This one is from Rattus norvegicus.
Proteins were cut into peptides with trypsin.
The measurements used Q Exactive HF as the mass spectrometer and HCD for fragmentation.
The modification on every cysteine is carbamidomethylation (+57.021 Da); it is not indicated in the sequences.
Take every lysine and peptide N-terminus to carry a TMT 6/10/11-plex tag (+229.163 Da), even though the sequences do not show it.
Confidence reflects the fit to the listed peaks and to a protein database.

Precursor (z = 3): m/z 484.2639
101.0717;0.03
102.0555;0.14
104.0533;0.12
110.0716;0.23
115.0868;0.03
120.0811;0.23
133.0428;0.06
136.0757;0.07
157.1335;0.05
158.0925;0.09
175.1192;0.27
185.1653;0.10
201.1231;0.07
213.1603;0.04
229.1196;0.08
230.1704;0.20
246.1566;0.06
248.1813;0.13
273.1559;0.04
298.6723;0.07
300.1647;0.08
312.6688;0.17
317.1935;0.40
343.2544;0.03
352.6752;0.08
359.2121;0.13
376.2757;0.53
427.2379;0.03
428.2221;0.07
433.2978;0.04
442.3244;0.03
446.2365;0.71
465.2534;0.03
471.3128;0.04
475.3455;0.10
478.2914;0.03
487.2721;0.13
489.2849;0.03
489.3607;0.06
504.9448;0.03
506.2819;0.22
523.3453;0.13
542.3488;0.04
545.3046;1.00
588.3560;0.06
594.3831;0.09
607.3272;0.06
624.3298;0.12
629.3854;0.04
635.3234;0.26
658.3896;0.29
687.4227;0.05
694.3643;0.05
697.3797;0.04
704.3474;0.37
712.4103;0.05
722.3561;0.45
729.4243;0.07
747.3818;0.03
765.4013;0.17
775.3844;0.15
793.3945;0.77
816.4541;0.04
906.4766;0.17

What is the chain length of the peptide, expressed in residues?
A total of 11 residues.

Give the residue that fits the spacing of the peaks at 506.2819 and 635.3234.
A residue mass of 129.0426, that of glutamate (E), matches the observed gap of 129.0415.

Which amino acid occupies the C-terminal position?
The residue is arginine (R).

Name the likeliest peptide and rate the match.
EFESAIVEAAR (prob. 0.99)

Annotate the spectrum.
imm. E 102.0555 | imm. F 120.0811 | y1-NH3+ 158.0925 | y1+ 175.1192 | internal-IV-CO 185.1653 | internal-VE-CO 201.1231 | internal-IV 213.1603 | internal-VE 229.1196 | tag ion 230.1704 | y2+ 246.1566 | y5++ 273.1559 | y3-NH3+ 300.1647 | y3+ 317.1935 | b1+ 359.2121 | y4-H2O+ 428.2221 | y4+ 446.2365 | a2+ 478.2914 | b2+ 506.2819 | y5+ 545.3046 | a3+ 607.3272 | b3+ 635.3234 | y6+ 658.3896 | a4+ 694.3643 | b4-H2O+ 704.3474 | b4+ 722.3561 | y7+ 729.4243 | a5+ 765.4013 | b5-H2O+ 775.3844 | b5+ 793.3945 | y8+ 816.4541 | b6+ 906.4766